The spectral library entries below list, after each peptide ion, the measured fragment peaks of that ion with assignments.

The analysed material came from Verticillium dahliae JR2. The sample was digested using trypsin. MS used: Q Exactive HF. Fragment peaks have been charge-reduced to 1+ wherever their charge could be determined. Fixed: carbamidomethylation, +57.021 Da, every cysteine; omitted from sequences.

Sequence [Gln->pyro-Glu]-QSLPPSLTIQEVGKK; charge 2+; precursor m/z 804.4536
120.081 1
129.102 7 y1-H2O
130.086 1 y1-NH3
136.075 2
147.113 5 y1
175.118 2
186.124 6 int GK
254.151 4
264.134 5 int PPS-H2O
275.207 2 y2
282.144 5 int PPS
295.103 2
332.230 6 y3
377.217 2
381.213 2 a4
395.228 3 int SLPP
409.208 5 b4
431.296 5 y4
478.263 2
496.277 2 int PPSLT
560.339 1 y5
575.282 3 b6-H2O
584.830 2
639.874 4 y12-H2O(2+)
688.390 5
769.405 1
801.483 4 y7
902.531 16 y8
914.449 3
965.529 3
994.406 3
1015.615 7 y9
1080.516 3
1096.560 2
1102.662 4
1103.635 2
1199.699 42 y11
1296.742 6
1296.752 100 y12
1653.820 5
Conf.: high

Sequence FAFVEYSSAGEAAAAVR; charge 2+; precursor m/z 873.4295
120.081 62 F immonium
129.102 5
136.076 6 Y immonium
175.119 17 y1
191.118 18 a2
219.113 61 b2
219.149 30 int FV-CO
229.118 12 int VE
247.145 14 int FV
274.186 7 y2
318.181 7 int AFV
321.159 24
345.223 8 y3
348.156 5
366.181 67 b3
376.187 15 int FVE
416.261 10 y4
437.254 14 a4
447.225 10 int AFVE
453.207 3
465.248 7 b4
467.227 2
487.295 9 y5
495.220 6
549.270 5
557.325 5
558.336 22 y6
566.292 3
594.291 6 b5
687.376 7 y7
744.400 60 y8
815.436 40 y9
902.468 57 y10
989.500 95 y11
1134.542 2 y12-H2O
1152.565 99 y12
1263.588 10 y13-H2O
1281.606 100 y13
1380.661 25 y14
1527.714 4
Conf.: high

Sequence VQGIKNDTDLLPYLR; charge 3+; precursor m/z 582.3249
120.081 3
129.102 9
143.117 2
173.092 5
175.119 9 y1
194.082 2
201.087 8
201.123 2
211.108 5 b2-NH3
228.134 10 b2
233.129 4 int PY-CO
233.165 2
244.166 5
261.124 4 int PY
271.176 3 y2-NH3
285.156 4 b3
288.203 4 y2
374.209 2 int LPY
375.236 3
451.267 8 y3
474.303 2
531.295 5 y4-NH3
548.319 100 y4
574.248 4
587.339 2
659.387 4
661.403 11 y5
687.329 5
702.371 3
744.351 7
760.431 2
774.489 6 y6
849.436 7
857.431 2
889.509 5 y7
962.516 3
971.481 19 b9
1084.565 6 b10
1105.581 2 y9
1219.634 4 y10
Conf.: high

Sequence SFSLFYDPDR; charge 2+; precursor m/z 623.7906
86.097 24 L/I immonium
120.081 30 F immonium
129.102 10
136.076 8 Y immonium
169.097 11
173.128 15 int SL-CO
175.119 34 y1
187.108 4
197.092 11
200.139 11
201.124 7 int SL
207.091 4
207.113 82 a2
214.119 68
222.861 10
228.135 4
235.108 26 b2
239.095 4
251.102 4
299.173 4
304.128 33 b3-H2O
322.139 16 b3
361.222 7
387.199 100 y3
389.219 4
417.211 4 b4-H2O
502.227 9 y4
508.257 4
557.344 4
621.337 16
665.290 17 y5
670.420 3
734.422 11
812.360 37 y6
855.506 34
919.497 33
925.432 4 y7
968.586 4
1012.470 28 y8
1032.585 6
Conf.: high

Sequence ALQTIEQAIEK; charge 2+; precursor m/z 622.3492
86.097 66 L/I immonium
101.071 63 Q immonium
110.072 15
115.087 13
120.081 42
129.102 27 y1-H2O
136.076 93
143.118 12
147.113 24 y1
157.134 100 a2
169.133 13
171.113 11
175.118 12
185.129 38 b2
197.128 14
212.104 19 int QT-H2O
230.113 12 int QT
242.149 13 int LQ
244.092 13
258.145 17 y2-H2O
276.156 25 y2
283.144 17
306.144 11
313.186 20 b3
389.239 11 y3
396.221 26 b4-H2O
460.279 20 y4
515.272 76
588.337 18 y5
654.310 13
717.378 54 y6
799.437 12
813.419 12
830.460 34 y7
870.475 14
931.512 60 y8
945.439 14
1041.556 40 y9-H2O
1042.539 18 y9-NH3
1143.545 11
Conf.: high

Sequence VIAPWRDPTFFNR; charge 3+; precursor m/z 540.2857
120.081 35 F immonium
129.102 4
136.075 4
141.102 3
159.091 7 W immonium
175.119 16 y1
185.165 99 a2
201.123 3
213.160 51 b2
219.150 18
223.279 6
233.127 8
261.123 4
272.136 4 y2-NH3
278.136 3
284.195 7 b3
289.160 3 y2
298.138 3
328.187 3
417.251 9
436.231 4 y3
459.291 6
538.240 3
555.267 12 int PWRD
572.376 8
583.300 10 y4
619.806 10 y9(2+)
626.302 28
686.334 9
695.339 4 y11-NH3(2+)
705.375 4
736.435 3
760.389 4 y12(2+)
781.398 56 y6
832.488 8
833.497 15
897.434 3
1335.660 62 y10
1406.698 100 y11
1571.216 3
Conf.: high